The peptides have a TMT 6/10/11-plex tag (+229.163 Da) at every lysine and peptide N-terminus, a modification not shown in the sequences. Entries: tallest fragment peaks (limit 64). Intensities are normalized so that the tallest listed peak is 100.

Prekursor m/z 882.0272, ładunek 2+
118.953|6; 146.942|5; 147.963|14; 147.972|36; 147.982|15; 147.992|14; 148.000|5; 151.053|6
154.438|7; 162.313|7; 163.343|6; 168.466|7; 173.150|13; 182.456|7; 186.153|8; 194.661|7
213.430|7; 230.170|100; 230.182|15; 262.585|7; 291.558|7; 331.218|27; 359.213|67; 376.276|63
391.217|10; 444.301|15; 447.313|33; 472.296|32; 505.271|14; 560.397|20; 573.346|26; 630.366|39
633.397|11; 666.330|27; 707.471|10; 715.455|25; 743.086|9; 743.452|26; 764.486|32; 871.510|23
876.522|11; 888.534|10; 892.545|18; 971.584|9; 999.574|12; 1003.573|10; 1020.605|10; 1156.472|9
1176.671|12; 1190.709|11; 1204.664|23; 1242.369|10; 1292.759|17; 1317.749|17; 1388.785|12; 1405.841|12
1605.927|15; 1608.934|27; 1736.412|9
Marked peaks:
* 230.170 = whole tag
* 359.213 = b1+
* 376.276 = y1+
* 630.366 = b4+
* 447.313 = y2+
* 472.296 = b2+
* 764.486 = y5+
* 331.218 = a1+
* 743.452 = b5+
* 573.346 = b3+
* 715.455 = a5+
* 871.510 = b6+
* 560.397 = y3+
* 892.545 = y6+
* 444.301 = a2+
* 999.574 = b7+
* 1190.709 = y9+
* 1020.605 = y7+
* 707.471 = y4+
* 1003.573 = y7-NH3+
What it could be:
* ELTGIQQGFLAK | firm
PTMs: only the fixed ones; Formula: C75[13C]8H137N17[15N]2O22; Monoisotopic mass: 1762.0395 Da; Precursor error: +0.2 ppm; Intensity explained: 56%; Cleavages seen: 11 of 11; Residues the ladder does not order: none

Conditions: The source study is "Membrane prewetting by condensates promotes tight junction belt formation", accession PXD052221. The sample was taken from Canis lupus familiaris. Sample conditions: strain: MDCK-II. Proteolysis was carried out with trypsin. Spectra from Orbitrap Fusion Lumos.